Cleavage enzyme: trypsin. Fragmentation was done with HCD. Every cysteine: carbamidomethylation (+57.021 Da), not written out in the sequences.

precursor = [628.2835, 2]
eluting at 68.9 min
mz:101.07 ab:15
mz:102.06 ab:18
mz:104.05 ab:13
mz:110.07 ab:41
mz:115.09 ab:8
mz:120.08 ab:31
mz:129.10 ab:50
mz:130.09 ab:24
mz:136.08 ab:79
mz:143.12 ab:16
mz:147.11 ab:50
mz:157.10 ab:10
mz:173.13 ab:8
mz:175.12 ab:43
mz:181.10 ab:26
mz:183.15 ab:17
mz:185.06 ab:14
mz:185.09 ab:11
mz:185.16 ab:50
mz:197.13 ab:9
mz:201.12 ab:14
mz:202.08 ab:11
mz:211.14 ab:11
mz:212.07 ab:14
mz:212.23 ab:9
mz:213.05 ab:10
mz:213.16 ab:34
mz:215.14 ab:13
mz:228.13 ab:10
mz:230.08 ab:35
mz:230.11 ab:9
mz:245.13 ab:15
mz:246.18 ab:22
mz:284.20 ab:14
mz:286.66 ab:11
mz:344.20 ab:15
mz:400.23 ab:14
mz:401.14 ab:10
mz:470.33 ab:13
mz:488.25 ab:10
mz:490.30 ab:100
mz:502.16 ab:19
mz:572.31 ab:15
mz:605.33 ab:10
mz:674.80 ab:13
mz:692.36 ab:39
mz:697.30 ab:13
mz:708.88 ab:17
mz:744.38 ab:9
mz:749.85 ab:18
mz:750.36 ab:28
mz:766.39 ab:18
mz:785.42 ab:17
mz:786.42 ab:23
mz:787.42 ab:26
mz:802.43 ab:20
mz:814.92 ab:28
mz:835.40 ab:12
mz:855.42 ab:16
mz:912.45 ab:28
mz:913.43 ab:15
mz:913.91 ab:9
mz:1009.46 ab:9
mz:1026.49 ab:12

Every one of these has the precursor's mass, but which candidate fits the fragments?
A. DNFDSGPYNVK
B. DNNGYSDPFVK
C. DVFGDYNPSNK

B, i.e. DNNGYSDPFVK.

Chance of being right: 0.99
Labelled peaks: imm. F = 120.08; y1-H2O = 129.10; y1-NH3 = 130.09; imm. Y = 136.08; y1 = 147.11; a2 = 202.08; b2-H2O = 212.07; b2-NH3 = 213.05; b2 = 230.08; y2 = 246.18; int. PFV = 344.20; b4 = 401.14; y4 = 490.30; y5 = 605.33; y6 = 692.36; y7 = 855.42; y8 = 912.45; y9-NH3 = 1009.46; y9 = 1026.49